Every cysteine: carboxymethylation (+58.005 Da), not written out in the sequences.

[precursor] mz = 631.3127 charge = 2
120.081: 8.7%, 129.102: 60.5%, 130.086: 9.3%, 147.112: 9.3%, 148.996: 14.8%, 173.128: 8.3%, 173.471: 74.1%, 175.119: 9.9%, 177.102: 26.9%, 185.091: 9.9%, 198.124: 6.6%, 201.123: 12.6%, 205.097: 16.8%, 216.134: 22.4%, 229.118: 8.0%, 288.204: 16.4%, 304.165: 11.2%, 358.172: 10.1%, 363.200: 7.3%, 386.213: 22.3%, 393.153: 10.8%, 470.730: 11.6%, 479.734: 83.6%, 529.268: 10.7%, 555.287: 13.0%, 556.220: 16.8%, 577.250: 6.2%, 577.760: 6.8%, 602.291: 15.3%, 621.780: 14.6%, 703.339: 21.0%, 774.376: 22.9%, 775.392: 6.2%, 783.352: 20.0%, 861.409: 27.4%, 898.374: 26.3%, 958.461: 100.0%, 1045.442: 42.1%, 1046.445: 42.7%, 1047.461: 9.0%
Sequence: GFVPSATSEPGGR, 0.99
Mods: none
Formula: C54H84N16O19
Monoisotopic mass: 1260.6099 Da
Mass error: +0.8 ppm
Explained intensity: 46%
Bond coverage: 8 of 12
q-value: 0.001
Ion assignments: 120.081 [imm(F)], 175.119 [y1], 177.102 [a2], 185.091 [int(PS)], 205.097 [b2], 304.165 [b3], 386.213 [y4], 470.730 [y10-H2O^2], 479.734 [y10^2], 529.268 [y11^2], 602.291 [y6], 703.339 [y7], 774.376 [y8], 861.409 [y9], 958.461 [y10]

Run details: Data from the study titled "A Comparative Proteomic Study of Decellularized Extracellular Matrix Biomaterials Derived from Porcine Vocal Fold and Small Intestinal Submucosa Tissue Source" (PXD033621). The sample was taken from Sus scrofa. The enzyme used for digestion was trypsin. Data were collected on Orbitrap Fusion.